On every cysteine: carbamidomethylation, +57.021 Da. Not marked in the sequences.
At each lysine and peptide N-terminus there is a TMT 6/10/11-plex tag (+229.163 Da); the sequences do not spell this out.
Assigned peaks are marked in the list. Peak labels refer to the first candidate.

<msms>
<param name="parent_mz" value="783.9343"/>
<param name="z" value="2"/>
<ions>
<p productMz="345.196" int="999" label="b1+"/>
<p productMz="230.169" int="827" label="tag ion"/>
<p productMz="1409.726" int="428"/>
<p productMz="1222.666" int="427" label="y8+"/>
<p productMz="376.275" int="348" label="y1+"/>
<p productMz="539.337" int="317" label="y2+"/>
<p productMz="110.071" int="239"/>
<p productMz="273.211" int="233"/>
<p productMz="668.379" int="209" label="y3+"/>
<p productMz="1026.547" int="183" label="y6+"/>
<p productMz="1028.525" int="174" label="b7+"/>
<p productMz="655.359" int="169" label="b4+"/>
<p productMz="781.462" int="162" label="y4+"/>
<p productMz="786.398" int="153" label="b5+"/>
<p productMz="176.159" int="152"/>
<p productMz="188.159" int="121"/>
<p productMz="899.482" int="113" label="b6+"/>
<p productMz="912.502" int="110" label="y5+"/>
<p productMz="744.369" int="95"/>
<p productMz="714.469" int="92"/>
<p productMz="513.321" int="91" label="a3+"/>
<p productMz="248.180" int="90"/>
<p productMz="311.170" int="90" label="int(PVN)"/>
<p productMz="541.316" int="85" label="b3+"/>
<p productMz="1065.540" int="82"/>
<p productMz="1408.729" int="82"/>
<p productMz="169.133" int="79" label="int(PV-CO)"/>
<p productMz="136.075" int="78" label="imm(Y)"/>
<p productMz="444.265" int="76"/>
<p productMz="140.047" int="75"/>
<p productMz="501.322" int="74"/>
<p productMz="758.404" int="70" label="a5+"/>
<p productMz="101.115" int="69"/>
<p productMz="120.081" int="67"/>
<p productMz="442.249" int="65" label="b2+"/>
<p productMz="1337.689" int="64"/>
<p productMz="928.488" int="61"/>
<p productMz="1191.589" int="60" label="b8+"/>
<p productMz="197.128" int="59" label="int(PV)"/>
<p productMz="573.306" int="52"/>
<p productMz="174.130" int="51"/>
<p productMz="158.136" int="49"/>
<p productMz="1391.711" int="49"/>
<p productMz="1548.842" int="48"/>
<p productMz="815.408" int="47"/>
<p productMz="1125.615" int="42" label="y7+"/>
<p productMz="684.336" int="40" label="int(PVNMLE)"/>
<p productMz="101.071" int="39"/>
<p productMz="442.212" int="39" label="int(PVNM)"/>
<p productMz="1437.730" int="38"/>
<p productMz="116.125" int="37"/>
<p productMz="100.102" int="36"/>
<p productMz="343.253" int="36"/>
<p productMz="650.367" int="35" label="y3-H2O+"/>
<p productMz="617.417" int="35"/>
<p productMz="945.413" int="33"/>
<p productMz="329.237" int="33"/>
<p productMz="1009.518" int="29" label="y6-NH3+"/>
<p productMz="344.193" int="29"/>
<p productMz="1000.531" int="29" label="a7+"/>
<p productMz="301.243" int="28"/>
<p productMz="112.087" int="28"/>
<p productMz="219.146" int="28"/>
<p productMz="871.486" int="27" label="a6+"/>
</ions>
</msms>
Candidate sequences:
  DPVNMLEYK	tentative, 50%
  DPVNMIEYK	tentative, 50%
The sequence fits with Ile and with Leu.
Precursor neutral mass: 1565.854 Da

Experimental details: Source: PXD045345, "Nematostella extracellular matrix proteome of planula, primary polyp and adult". The sample is from Nematostella vectensis. The sample: material: decellularized mesoglea (extracellular matrix). Proteins were digested with trypsin. The instrument was Q Exactive.